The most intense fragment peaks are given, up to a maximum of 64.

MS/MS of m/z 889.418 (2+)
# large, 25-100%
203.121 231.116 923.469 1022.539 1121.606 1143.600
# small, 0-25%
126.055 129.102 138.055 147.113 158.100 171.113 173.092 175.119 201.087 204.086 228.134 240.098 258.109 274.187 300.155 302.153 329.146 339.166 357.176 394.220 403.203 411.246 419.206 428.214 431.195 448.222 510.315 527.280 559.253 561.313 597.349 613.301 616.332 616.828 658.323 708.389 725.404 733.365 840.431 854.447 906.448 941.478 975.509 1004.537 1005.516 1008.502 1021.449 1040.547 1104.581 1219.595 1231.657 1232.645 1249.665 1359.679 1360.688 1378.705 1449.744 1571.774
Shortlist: {"MVAEQVVS[Phospho]EQSVHVR": 0.99}
Mods: phosphorylation on S8 | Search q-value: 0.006 | Source protein: Calcium binding tyrosine phosphorylation regulated (CABYR, A0AC11CQT3)
Marked peaks: 175.119 -> y1+ +R, 274.187 -> y2+ +V, 411.246 -> y3+ +H, 510.315 -> y4+ +V, 597.349 -> y5+ +S, 725.404 -> y6+ +Q, 854.447 -> y7+ +E, 1021.449 -> y8+ +S[Phospho], 231.116 -> b2+ +MV, 302.153 -> b3+ +A, 431.195 -> b4+ +E, 559.253 -> b5+ +Q, 658.323 -> b6+ +V, 394.220 -> y3-NH3+, 923.469 -> y8-H3PO4+, 1022.539 -> y9-H3PO4+, 1121.606 -> y10-H3PO4+, 1249.665 -> y11-H3PO4+, 1378.705 -> y12-H3PO4+, 1449.744 -> y13-H3PO4+, 203.121 -> a2+, 403.203 -> a4+, 840.431 -> precursor-H3PO4++, 171.113 -> internal VA, 173.092 -> internal AE-CO, 201.087 -> internal AE, 228.134 -> internal QV, 240.098 -> internal EQ-H2O, 258.109 -> internal EQ, 300.155 -> internal VAE, 329.146 -> internal AEQ, 339.166 -> internal EQV-H2O, 357.176 -> internal EQV, 428.214 -> internal VAEQ

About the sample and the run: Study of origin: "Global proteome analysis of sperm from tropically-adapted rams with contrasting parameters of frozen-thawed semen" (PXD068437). The sample was obtained from Ovis aries. Sample details: strain: hair sheep. Proteolytic enzyme: trypsin. Note that the instrument was Q Exactive Plus.